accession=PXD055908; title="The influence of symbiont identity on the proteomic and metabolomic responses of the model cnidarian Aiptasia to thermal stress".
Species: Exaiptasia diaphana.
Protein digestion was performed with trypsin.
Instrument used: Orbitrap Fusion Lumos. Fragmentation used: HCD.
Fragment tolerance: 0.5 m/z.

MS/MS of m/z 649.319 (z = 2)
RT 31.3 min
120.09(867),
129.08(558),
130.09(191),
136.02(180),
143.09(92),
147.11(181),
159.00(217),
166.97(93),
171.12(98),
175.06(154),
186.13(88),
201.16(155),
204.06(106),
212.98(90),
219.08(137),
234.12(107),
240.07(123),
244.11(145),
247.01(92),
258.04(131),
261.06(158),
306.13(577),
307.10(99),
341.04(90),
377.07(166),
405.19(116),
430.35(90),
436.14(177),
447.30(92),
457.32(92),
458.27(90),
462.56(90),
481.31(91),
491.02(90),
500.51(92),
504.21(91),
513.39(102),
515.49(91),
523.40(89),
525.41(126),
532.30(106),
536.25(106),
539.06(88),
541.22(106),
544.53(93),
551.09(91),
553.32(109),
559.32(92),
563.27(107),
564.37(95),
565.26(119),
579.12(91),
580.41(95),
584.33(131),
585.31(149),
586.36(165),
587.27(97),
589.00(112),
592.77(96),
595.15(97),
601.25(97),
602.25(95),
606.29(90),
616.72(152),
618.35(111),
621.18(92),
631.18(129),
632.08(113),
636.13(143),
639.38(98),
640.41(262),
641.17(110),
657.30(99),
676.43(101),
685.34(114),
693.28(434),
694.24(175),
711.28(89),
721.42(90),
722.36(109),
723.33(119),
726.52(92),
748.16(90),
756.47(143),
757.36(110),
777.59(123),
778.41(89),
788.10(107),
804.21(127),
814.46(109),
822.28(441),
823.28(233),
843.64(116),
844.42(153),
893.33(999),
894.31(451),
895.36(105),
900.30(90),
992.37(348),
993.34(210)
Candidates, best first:
1. TGFVAEGAETTSK, 99%
PTMs: none; Explained intensity: 42%; From protein: Uncharacterized protein (A0A913WPV5); Position in protein: 114-126; Protein's organism: Exaiptasia diaphana; Stretches of unproven order: T1-G2, G7-A8
Peak labels: 120.09: imm(F) | 129.08: y1-H2O | 147.11: y1 | 159.00: b2 | 234.12: y2 | 306.13: b3 | 405.19: b4 | 436.14: y4 | 447.30: y9++ | 565.26: y5 | 640.41: prec-H2O++ | 693.28: y7 | 694.24: y7 isotope | 822.28: y8 | 823.28: y8 isotope | 893.33: y9 | 894.31: y9 isotope | 992.37: y10 | 993.34: y10 isotope